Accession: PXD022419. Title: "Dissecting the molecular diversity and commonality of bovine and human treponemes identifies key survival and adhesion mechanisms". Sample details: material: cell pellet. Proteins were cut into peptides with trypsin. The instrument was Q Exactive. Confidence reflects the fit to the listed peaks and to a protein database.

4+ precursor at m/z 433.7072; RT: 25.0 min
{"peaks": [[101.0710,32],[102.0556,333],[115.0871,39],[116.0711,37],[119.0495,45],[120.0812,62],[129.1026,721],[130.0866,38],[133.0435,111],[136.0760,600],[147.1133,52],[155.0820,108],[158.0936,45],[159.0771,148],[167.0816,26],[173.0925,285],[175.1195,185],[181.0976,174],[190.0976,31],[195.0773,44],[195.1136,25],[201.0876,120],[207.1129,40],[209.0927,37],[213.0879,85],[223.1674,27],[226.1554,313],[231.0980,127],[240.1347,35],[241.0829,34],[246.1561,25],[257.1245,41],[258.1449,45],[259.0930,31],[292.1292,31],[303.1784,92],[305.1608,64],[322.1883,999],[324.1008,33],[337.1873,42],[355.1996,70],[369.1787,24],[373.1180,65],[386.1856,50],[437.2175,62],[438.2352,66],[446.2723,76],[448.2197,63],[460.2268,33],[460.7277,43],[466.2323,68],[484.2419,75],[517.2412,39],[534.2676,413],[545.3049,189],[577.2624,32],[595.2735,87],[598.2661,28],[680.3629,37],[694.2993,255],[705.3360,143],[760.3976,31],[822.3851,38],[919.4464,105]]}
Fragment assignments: 175.1195 [y1], 322.1883 [y2], 437.2175 [y3], 534.2676 [y4], 694.2993 [y5], 919.4464 [y7], 460.2268 [y7++], 201.0876 [b2], 158.0936 [y1-NH3], 305.1608 [y2-NH3], 517.2412 [y4-NH3], 173.0925 [a2], 337.1873 [int EPK-H2O], 355.1996 [int EPK], 373.1180 [int C(cam)PD], 386.1856 [int PKC(cam)], 484.2419 [int EEPK], 598.2661 [int PKC(cam)PD], 102.0556 [Imm-E], 120.0812 [Imm-F], 133.0435 [Imm-C(cam)]
Match: AEEPKEEPKC(cam)PDFR (high, 99%)
Mods: carbamidomethylation on C10
Chemical formula: C74H114N20O26S
Error: +3.6 ppm
Matched intensity: 46%
Backbone bonds with an ion: 7 of 13